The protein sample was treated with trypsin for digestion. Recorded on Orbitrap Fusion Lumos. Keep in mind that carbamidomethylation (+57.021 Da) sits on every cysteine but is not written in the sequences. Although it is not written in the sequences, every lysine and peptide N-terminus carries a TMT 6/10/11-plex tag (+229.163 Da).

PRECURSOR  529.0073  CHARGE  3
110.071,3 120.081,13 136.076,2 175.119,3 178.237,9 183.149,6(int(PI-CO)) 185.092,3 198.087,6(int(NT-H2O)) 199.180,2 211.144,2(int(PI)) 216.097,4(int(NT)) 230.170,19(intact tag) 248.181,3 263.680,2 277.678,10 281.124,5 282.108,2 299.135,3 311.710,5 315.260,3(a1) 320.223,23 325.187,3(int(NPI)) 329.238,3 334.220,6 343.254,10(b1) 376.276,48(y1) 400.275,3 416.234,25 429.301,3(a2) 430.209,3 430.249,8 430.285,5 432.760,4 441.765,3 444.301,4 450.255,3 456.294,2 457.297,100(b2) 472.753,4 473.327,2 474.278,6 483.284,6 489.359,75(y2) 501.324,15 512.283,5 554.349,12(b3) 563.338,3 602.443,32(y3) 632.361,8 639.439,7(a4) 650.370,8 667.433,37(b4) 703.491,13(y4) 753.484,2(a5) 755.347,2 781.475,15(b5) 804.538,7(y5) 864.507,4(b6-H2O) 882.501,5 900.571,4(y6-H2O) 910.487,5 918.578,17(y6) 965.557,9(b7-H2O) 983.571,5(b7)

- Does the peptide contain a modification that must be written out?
  No, nothing to report.

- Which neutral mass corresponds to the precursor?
  1584.000 Da; that is (m/z − 1.00728) times 3.

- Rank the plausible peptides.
  LNPINTTLLK [99%]

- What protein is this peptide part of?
  N-myc downstream-regulated gene 3 protein (NDRG3, A0ABI8ADY8), residues 277 to 286.

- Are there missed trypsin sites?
  Missed cleavages: none.

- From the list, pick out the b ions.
  b1, b2, b3, b4, b5 and b7.